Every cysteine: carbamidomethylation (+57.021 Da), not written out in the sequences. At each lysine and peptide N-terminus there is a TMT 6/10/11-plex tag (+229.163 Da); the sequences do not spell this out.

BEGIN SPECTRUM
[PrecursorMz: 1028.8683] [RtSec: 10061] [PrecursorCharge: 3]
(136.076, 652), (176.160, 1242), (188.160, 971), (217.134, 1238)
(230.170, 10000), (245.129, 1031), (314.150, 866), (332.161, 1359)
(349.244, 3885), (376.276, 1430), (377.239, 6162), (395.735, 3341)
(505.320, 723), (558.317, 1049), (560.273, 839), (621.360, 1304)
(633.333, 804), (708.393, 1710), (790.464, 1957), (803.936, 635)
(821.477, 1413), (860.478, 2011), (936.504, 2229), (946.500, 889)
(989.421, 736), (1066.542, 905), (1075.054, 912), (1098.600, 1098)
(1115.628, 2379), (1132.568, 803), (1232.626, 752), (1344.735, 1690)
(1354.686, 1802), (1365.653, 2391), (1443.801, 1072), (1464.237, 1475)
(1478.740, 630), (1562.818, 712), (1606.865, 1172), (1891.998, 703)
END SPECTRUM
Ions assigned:
ion	m/z
y_1+	376.276
y_2+	505.320
y_4+	790.464
y_4++	395.735
y_7+	1115.628
y_7++	558.317
y_9+	1344.735
y_10+	1443.801
y_11+	1606.865
y_11++	803.936
y_12++	860.478
y_14+	1891.998
y_14++	946.500
y_16++	1075.054
y_17++	1132.568
y_19++	1232.626
y_21++	1354.686
b_1+	377.239
b_3+	621.360
b_4+	708.393
b_5+	821.477
b_6+	936.504
b_10+	1365.653
b_11+	1478.740
y_7-NH3+	1098.600
y_16-NH3++	1066.542
a_1+	349.244
int. PF-CO	217.134
int. PF	245.129
int. PFS-H2O	314.150
int. PFS	332.161
int. PFSID	560.273
imm(Y)	136.076
tag ion	230.170
First choice: FPFSIDQEGDIYVTQPLDREEK
Reliability: 0.99
Formula: C134[13C]8H216N30[15N]2O44
Calculated mass: 3083.5857 Da
Bonds covered: 14 of 21
Precursor neutral mass: 3083.583 Da

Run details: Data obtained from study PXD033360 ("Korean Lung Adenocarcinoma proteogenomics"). Sample from Homo sapiens. The sample: material: lung tissue; clinical group: never-smoker lung adenocarcinoma without EGFR or ALK alteration; extract: tryptic peptides, high-pH reversed-phase fraction, global proteome; fraction: 17. Protein cleavage by trypsin. The instrument was Q Exactive, and the fragmentation method was HCD.